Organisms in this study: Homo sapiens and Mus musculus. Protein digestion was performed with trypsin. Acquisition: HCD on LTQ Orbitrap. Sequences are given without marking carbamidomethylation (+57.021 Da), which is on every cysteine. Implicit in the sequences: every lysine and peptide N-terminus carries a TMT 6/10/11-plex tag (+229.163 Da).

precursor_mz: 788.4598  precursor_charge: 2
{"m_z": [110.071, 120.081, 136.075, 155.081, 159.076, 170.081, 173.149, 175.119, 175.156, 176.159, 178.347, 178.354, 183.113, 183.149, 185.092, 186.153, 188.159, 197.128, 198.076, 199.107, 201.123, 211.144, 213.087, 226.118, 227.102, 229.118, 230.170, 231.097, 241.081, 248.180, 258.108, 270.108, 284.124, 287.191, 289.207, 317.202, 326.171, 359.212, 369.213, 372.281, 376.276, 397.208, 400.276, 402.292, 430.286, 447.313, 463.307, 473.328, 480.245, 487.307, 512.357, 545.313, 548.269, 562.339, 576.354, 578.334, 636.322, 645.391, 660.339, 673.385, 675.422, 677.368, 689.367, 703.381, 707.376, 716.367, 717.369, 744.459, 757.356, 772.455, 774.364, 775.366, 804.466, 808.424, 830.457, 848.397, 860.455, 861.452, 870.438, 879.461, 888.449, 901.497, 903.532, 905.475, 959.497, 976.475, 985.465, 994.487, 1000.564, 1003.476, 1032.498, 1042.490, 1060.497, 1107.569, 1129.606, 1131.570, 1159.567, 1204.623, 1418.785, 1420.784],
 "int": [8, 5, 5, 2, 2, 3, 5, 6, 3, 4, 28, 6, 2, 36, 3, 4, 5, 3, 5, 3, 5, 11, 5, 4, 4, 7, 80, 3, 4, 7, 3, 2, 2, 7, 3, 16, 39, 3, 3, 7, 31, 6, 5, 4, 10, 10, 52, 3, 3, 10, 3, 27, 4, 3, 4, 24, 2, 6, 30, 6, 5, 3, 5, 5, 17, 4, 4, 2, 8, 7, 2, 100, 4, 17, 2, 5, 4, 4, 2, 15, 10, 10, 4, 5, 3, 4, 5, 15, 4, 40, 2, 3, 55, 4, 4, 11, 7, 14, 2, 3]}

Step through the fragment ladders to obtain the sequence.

The precursor sits at m/z 788.4598 with charge 2+, so the neutral mass is 1574.905 Da.

y series (read from the C-terminus; start 19.018, water plus a proton):
y1 376.276: +357.258 = K(+229.16)
y2 447.313: +71.037 = A
y3 576.354: +129.041 = E
y4 675.422: +99.068 = V
y5 804.466: +129.044 = E
y6 903.532: +99.066 = V
From the last y ion up to MH+: 672.38 = a gap that this step does not resolve

From a start of one proton (1.007), the b ions read from the N-terminal end:
b1 287.191: +286.184 = G with the terminal +229.16
b2 400.276: +113.085 = L/I
b3 487.307: +87.031 = S
b4 673.385: +186.078 = W
b5 772.455: +99.070 = V
b6 901.497: +129.042 = E
b7 1000.564: +99.067 = V
b8 1129.606: +129.042 = E
Whole peptide (MH+, less water) minus the last b ion: 428.30 = a gap consistent with A + K(+229.16)

GISWVEVEAK is the matched peptide, and its calculated mass is 1574.907 Da. The ladders do not distinguish L from I.

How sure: firm
Explained peaks: 230.170 -> whole tag, 376.276 -> y(1), 545.313 -> y(7) 2+, 430.286 -> y(2)-NH3, 901.497 -> b(6), 447.313 -> y(2), 487.307 -> b(3), 287.191 -> b(1), 772.455 -> b(5), 372.281 -> a(2), 673.385 -> b(4), 645.391 -> a(4), 400.276 -> b(2), 675.422 -> y(4), 1000.564 -> b(7), 804.466 -> y(5), 1129.606 -> b(8), 903.532 -> y(6), 576.354 -> y(3), 744.459 -> a(5)